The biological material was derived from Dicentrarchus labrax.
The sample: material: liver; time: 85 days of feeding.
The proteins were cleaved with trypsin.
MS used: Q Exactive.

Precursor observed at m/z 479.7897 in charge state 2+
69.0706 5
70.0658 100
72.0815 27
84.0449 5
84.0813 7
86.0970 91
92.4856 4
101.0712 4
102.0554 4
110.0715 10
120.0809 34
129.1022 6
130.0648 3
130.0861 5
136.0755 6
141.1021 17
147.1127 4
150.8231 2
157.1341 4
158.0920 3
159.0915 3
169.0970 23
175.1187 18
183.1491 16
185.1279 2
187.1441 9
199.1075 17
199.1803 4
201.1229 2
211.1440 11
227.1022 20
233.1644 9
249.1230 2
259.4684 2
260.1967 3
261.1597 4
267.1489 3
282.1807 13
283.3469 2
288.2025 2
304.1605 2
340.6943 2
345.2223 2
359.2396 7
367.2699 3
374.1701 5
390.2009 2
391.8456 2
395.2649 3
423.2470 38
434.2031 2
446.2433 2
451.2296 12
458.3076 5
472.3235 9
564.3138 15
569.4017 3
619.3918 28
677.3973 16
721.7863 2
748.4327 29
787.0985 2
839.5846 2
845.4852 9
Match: IPALLFER [near certain, 99%]
PTMs: none
Elemental formula: C46H75N11O11
Precursor mass error: +0.1 ppm
Share of listed intensity explained: 69%
Bonds covered: 7 of 7
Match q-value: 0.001
Organism: Dicentrarchus labrax
Observed mass: 957.565 Da
Order not fixed by the main ion series: none
Annotated peaks:
70.0658	Imm-P
84.0449	Imm-E-18
86.0970	Imm-L/I
102.0554	Imm-E
120.0809	Imm-F
141.1021	int. PA-28
157.1341	int. AL-28
158.0920	y1-17
169.0970	int. PA
175.1187	y1
183.1491	a2
185.1279	int. AL
211.1440	b2
233.1644	int. LF-28
261.1597	int. LF
282.1807	b3
304.1605	y2
367.2699	a4
390.2009	int. LFE
395.2649	b4
423.2470	y7^2
434.2031	y3-17
451.2296	y3
564.3138	y4
677.3973	y5
748.4327	y6
845.4852	y7